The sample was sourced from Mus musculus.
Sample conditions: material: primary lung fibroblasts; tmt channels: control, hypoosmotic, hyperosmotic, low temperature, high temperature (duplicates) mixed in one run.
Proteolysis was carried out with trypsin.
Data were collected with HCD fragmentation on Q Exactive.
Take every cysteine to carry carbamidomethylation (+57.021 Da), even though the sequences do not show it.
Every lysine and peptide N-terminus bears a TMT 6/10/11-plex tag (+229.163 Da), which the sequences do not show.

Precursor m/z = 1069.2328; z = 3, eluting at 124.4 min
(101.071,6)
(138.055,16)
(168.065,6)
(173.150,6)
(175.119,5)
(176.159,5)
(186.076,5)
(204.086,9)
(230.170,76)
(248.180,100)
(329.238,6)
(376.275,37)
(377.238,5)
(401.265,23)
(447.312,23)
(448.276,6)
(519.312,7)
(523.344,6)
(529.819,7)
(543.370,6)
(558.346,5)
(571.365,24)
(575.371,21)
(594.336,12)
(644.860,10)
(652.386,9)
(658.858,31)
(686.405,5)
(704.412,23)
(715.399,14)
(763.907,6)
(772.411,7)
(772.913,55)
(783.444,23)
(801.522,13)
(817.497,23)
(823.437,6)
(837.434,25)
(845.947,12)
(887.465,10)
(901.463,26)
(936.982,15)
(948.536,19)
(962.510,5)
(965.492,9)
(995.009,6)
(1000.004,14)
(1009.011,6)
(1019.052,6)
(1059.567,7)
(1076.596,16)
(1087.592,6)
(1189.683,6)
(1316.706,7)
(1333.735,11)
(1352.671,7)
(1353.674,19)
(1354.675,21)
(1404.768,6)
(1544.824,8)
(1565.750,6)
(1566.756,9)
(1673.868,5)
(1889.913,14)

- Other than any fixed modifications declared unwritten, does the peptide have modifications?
  No modifications to list.

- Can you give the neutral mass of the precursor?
  The calculation (m/z − 1.00728) × 3 returns 3204.677 Da.

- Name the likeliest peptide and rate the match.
  VKDQEEELDEQAGSIQMLEQAK
Confidence in the match: 0.99

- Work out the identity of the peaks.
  {"376.275": "y1", "447.312": "y2", "575.371": "y3", "704.412": "y4", "817.497": "y5", "948.536": "y6", "1076.596": "y7", "1189.683": "y8", "1333.735": "y10", "1404.768": "y11", "329.238": "b1", "801.522": "b3", "401.265": "b3^2", "529.819": "b5^2", "594.336": "b6^2", "1316.706": "b7", "658.858": "b7^2", "715.399": "b8^2", "1544.824": "b9", "772.913": "b9^2", "1673.868": "b10", "837.434": "b10^2", "901.463": "b11^2", "936.982": "b12^2", "965.492": "b13^2", "1009.011": "b14^2", "558.346": "y3-NH3", "686.405": "y4-H2O", "1059.567": "y7-NH3", "763.907": "b9-H2O^2", "1000.004": "b14-H2O^2", "101.071": "imm. Q", "230.170": "intact tag"}

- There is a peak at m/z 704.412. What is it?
  The m/z 704.412 peak is y4, meaning the last 4 residues (EQAK), charge 1+.

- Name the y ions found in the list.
  y1, y2, y3, y4, y5, y6, y7, y8, y10 and y11.

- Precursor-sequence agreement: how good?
  Since the calculated m/z is 1069.2337, the error works out to -0.8 ppm.

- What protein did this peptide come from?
  Unconventional myosin-XVIIIa (Myo18a, Q9JMH9), residues 1547 to 1568.